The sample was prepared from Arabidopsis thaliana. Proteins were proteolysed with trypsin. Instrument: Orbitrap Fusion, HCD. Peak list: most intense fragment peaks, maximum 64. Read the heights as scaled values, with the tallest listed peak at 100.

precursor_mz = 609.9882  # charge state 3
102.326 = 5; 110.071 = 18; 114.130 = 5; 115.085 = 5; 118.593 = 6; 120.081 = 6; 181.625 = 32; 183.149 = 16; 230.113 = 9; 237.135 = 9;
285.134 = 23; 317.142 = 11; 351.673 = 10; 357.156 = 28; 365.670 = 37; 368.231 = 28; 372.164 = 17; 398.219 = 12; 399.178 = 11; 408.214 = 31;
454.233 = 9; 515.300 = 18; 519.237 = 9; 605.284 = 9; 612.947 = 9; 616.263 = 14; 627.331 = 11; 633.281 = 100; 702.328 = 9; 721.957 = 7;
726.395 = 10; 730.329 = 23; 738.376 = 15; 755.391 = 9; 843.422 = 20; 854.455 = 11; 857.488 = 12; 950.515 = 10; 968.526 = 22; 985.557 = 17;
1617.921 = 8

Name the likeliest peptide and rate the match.
* FSHFNPIQTQIFHVL | confident, 99%

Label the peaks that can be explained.
368.231 = y3 | 515.300 = y4 | 857.488 = y7 | 985.557 = y8 | 372.164 = b3 | 519.237 = b4 | 633.281 = b5 | 317.142 = b5^2 | 730.329 = b6 | 365.670 = b6^2 | 843.422 = b7 | 968.526 = y8-NH3 | 616.263 = b5-NH3 | 357.156 = b6-NH3^2 | 605.284 = a5 | 230.113 = int. QT | 237.135 = int. HV | 285.134 = int. HF | 398.219 = int. IFH | 399.178 = int. HFN | 110.071 = imm H | 120.081 = imm F

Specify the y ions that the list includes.
y3, y4, y7 and y8.